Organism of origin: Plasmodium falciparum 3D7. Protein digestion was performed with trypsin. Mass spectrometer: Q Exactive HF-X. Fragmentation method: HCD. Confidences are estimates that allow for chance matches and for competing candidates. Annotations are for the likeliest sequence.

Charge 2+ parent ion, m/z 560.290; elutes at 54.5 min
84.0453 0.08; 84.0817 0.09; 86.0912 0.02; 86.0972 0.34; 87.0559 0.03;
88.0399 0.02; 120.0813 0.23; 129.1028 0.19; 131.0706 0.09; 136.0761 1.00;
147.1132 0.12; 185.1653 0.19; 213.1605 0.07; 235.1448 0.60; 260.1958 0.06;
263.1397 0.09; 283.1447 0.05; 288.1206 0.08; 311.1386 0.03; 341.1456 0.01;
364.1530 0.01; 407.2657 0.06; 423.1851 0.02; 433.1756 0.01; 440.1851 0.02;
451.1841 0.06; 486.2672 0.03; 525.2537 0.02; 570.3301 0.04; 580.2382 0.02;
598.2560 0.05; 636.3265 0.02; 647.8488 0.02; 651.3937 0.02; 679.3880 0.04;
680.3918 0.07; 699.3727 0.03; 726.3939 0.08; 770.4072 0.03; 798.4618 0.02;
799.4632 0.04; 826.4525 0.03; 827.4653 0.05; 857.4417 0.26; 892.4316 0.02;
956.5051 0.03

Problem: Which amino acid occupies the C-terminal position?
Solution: Lysine (K)

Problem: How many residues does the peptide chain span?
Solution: The peptide has 9 residues.

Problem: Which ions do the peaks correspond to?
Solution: y_1 +K (147.11), y_2 +I (260.20), y_3 +F (407.27), y_4 +Y (570.33), y_5 +E (699.37), y_6 +A (770.41), y_7 +S (857.44), y_8 +V (956.51), b_2 +YV (263.14), y_1-H2O (129.10), a_2 (235.14), YF-CO internal (283.14), SAE internal (288.12), YF internal (311.14), AEY internal (364.15), EYF internal (440.19), SAEY internal (451.18), E-H2O immonium (84.05), K-NH3 immonium (84.08), L/I immonium (86.10), F immonium (120.08), Y immonium (136.08)

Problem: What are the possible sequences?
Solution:
* YVSAEYFIK [0.99]